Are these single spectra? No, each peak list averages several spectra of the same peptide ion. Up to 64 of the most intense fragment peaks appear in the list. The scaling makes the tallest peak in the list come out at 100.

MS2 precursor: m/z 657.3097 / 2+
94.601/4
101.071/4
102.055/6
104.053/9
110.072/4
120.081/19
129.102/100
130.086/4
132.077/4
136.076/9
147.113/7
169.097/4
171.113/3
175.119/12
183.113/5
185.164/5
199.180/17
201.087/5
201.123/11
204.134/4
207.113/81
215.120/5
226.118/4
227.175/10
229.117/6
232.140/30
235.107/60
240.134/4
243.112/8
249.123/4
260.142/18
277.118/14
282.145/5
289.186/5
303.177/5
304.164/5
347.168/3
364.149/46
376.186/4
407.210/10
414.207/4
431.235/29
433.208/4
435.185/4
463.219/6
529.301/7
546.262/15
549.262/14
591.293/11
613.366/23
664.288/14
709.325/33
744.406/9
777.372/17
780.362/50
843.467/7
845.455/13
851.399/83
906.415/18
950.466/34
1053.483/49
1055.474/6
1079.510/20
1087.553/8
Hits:
1. SFEVAAYDQGAR [near certain]
Elemental formula: C57H84N16O20 | Calculated monoisotopic mass: 1312.6048 Da | Protein: Ornithine carbamoyltransferase subunit I (argI, P04391) | Location: 62-73 | Organism: Escherichia coli | Stretches of unproven order: S1-F2, G10-A11
Annotated peaks: immonium Q at 101.071, immonium E at 102.055, immonium F at 120.081, immonium Y at 136.076, internal VA at 171.113, y(1) at 175.119, internal EV-28 at 201.123, a(2) at 207.113, internal EV at 229.117, b(2) at 235.107, internal FE-28 at 249.123, internal FE at 277.118, y(3) at 303.177, b(3) at 364.149, internal FEV at 376.186, y(4)-17 at 414.207, y(4) at 431.235, b(4) at 463.219, y(5) at 546.262, y(6) at 709.325, y(7) at 780.362, y(8) at 851.399, y(9) at 950.466, y(10) at 1079.510

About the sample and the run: Taxonomy: Escherichia coli. Ion dissociation was performed by HCD.